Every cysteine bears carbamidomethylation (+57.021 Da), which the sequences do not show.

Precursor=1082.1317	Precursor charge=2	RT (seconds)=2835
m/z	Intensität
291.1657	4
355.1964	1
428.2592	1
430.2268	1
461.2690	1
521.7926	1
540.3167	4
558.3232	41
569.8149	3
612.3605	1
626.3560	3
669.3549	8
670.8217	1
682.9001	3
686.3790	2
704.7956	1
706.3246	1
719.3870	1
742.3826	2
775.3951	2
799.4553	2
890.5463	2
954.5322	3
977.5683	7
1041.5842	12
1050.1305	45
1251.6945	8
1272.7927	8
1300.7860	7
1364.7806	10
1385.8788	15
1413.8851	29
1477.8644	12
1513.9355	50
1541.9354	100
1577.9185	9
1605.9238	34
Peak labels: 291.1657 y3 +SGK, 461.2690 y5 +GL, 558.3232 y6 +P, 686.3790 y7 +Q, 799.4553 y8 +L, 742.3826 b6, 954.5322 b8 +VI, 1041.5842 b9 +S, 569.8149 b10²⁺ +P, 1251.6945 b11 +L, 626.3560 b11²⁺, 1364.7806 b12 +L, 682.9001 b12²⁺, 1477.8644 b13 +L, 1605.9238 b14 +Q, 540.3167 y6-H2O, 669.3549 y7-NH3, 977.5683 b9-CH4SO, 1300.7860 b12-CH4SO, 1541.9354 b14-CH4SO, 1050.1305 precursor-CH4SO²⁺, 355.1964 PGLS internal
What it could be:
1. VM(ox)RPLEVISPLLLQPGLSGK (very high)
Modified residues: oxidation on M2; Calculated monoisotopic mass: 2162.2497 Da; Share of listed intensity explained: 71%; Bonds covered: 10 of 19; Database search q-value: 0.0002; Source protein: Peroxisomal biogenesis factor 11 (PPAR00522_LOCUS13020, A0A7S0YFR0); Location: 59-78; Measured neutral mass: 2162.249 Da; Residues whose order the peaks leave open: V1-E6, V7-I8, G16-L17, S18-K20

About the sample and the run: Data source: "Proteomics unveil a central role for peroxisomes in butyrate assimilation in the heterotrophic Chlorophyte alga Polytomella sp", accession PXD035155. The sample was taken from Polytomella sp. SAG 198.80. The study asks which metabolic pathways let the non-photosynthetic green alga Polytomella sp. assimilate butyrate, a volatile fatty acid found in dark fermentation effluents. Cells were grown on acetate or butyrate at 1 gC/L, sampled in exponential phase and compared by label-free quantitative proteomics, with three biological replicates per carbon source. Recorded for this sample: strain: SAG 198.80; material: cells; medium: HBP medium with butyrate (1 gC/L); time: exponential growth phase. enzyme=trypsin. Data were collected on Q Exactive HF.